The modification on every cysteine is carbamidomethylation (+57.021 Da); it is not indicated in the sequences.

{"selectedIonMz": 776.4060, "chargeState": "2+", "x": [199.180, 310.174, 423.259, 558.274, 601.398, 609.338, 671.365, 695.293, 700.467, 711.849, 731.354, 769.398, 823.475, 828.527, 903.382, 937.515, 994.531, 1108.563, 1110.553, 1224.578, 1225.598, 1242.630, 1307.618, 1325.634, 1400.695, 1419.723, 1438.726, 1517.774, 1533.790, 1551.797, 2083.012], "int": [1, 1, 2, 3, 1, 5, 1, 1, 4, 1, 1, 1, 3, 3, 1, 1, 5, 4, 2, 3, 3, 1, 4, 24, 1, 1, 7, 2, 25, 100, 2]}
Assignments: y2 +YK at 310.174, y3 +L at 423.259, y4 +W at 609.338, y5 +K(+86.04) at 823.475, y6 +N at 937.515, y7 +G at 994.531, y9 +DD at 1224.578, y10 +T at 1325.634, y11 +L at 1438.726, b5 at 558.274, b10 at 1242.630, y10-H2O at 1307.618, b10-NH3 at 1225.598, a2 at 199.180, precursor at 1551.797
Suggested sequence: LLTDDGNK(+86.04)WLYK, probability 90%
Formula: C72H110N16O22
Backbone bonds with an ion: 9 of 11
From protein: 26S proteasome non-ATPase regulatory subunit 2 (Psmd2, Q8VDM4)
Position in protein: 390-401

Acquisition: organism=Mus musculus. Experimental condition: material: kidney. Digested with trypsin. The measurements were made on timsTOF Pro. Charge deconvolution was applied to those fragments whose charge was readable.